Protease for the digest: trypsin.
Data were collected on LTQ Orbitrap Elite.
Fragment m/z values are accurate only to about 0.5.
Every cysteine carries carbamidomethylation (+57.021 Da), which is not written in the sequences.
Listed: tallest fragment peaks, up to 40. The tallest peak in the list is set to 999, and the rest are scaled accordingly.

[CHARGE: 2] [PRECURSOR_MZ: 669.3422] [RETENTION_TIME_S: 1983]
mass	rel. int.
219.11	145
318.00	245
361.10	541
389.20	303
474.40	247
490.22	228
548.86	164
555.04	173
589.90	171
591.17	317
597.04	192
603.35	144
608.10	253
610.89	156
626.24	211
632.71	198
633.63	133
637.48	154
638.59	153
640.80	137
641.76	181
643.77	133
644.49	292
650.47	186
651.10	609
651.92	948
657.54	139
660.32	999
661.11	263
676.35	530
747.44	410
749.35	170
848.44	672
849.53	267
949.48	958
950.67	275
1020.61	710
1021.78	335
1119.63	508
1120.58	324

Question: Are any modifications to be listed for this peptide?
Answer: Yes, it bears oxidation on M2.

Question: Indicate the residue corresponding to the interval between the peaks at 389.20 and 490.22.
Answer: The peaks are 101.02 apart, matching threonine (T) with residue mass 101.05.

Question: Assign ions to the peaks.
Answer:
ion	m/z
y3 +SVR	361.10
y4 +I	474.40
y6 +SD	676.35
y7 +A	747.44
y8 +T	848.44
y9 +T	949.48
y10 +A	1020.61
y11 +V	1119.63
b2 +AM(ox)	219.11
b3 +V	318.00
b4 +A	389.20
b5 +T	490.22
b6 +T	591.17
b8 +AS	749.35
precursor-H2O²⁺	660.32
y8 isotope	849.53
y9 isotope	950.67
y10 isotope	1021.78
y11 isotope	1120.58

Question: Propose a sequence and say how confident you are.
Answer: AM(ox)VATTASDISVR
Estimated confidence: 99%

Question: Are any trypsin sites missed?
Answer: Zero missed sites.

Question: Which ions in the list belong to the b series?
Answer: b2, b3, b4, b5, b6 and b8.